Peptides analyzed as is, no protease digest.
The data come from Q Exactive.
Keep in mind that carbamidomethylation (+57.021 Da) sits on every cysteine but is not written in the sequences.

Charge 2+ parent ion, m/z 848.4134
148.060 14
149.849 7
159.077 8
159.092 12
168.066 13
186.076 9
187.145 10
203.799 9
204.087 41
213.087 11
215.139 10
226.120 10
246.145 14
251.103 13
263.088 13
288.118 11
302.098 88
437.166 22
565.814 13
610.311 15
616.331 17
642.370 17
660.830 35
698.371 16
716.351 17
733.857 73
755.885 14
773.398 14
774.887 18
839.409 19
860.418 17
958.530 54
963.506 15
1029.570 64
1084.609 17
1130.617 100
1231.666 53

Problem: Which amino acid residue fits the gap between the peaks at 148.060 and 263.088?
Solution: The residue mass of aspartate (D) is 115.027, which matches the gap of 115.028.

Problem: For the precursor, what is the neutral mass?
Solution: Computed: 1694.812 Da. Method: (m/z − 1.00728) × 2.

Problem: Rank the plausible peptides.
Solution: ADDYTTANARKLIDE (prob. 0.99)

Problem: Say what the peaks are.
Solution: {"y_1": 148.060, "a_2": 159.077, "y_2": 263.088, "b_3": 302.098, "y_10^2": 565.814, "y_11^2": 616.331, "b_12^2": 660.830, "b_14^2": 774.887, "precursor-18^2": 839.409, "y_8": 958.530, "y_9": 1029.570, "y_10": 1130.617, "y_11": 1231.666}

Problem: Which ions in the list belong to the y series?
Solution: y1, y2, y8, y9, y10 and y11.

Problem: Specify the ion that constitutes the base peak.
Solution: At m/z 1130.617: y_10, corresponding to the last 10 residues (TANARKLIDE), charge 1+.

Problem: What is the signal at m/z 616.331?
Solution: The ion observed at m/z 616.331 is y_11^2. It represents the last 11 residues (TTANARKLIDE), charge 2+.